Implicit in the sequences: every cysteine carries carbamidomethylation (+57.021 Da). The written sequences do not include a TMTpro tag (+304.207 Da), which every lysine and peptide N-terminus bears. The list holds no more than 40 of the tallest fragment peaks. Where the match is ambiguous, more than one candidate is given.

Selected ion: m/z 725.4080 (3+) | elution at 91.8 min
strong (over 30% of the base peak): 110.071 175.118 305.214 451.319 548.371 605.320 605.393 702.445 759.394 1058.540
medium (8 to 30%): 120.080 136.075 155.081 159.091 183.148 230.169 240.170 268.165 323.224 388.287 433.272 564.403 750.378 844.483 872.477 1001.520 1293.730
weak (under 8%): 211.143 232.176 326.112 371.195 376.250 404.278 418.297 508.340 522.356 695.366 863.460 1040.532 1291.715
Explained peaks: y(1) 451.319 | y(2) 548.371 | y(3) 605.393 | y(4) 702.445 | b(1) 433.272 | b(3) 605.320 | b(5) 759.394 | b(6) 872.477 | b(7) 1001.520 | b(8) 1058.540 | b(8)-H2O 1040.532 | a(6) 844.483 | internal PG 155.081 | internal PI-CO 183.148 | internal PI 211.143 | internal PGI 268.165 | imm. F 120.080 | tag ion 305.214
Sequence: QGDPGIEGPIGFPGPK
ID confidence: 99%
Runners-up: none
Precursor error: -0.3 ppm
Explained intensity: 70%
From protein: Collagen alpha-2(VI) chain (Col6a2, Q02788)
Residues: 300-315

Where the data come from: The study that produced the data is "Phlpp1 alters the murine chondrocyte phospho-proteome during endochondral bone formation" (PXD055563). The sample originates from Mus musculus. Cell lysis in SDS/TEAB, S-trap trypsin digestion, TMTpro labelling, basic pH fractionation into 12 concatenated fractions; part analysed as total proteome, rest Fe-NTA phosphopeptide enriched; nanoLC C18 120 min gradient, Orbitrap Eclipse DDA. Sample details: material: chondrocytes; extract: total protein (unenriched); fraction: 03. Peptides were generated by digestion with trypsin.